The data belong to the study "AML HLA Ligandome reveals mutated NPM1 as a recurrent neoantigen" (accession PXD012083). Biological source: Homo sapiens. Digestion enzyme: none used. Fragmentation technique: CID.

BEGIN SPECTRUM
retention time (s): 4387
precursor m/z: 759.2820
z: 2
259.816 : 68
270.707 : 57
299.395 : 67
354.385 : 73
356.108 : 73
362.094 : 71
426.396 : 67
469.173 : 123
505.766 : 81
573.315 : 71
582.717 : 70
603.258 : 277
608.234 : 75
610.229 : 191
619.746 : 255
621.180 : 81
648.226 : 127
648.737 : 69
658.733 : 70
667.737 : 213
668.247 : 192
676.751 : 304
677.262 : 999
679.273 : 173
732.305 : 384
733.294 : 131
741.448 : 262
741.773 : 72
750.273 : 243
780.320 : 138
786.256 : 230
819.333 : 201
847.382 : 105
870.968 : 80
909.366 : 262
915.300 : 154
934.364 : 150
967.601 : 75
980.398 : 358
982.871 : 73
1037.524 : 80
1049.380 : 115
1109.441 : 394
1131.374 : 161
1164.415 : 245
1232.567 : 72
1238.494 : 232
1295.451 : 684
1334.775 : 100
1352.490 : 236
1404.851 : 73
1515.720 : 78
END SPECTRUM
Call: KEESEESDDDMGF
Posterior probability: 99%
PTMs: none | Chemical formula: C60H88N14O30S | Mass error: -1.1 ppm | Bond coverage: 9 of 12 | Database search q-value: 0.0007 | Measured neutral mass: 1516.549 Da | Order not shown by the fragments: K1-E3, S4-E5
Assignments:
  1295.451 b11
  732.305 b6
  676.751 b12 2+
  603.258 b5
  1164.415 b10
  750.273 p-H2O 2+
  1352.490 b12
  786.256 y7
  667.737 b12-H2O 2+
  819.333 b7
  1131.374 y10
  915.300 y8
  934.364 b8
  648.226 b11 2+
  469.173 y4
  1049.380 b9
  582.717 b10 2+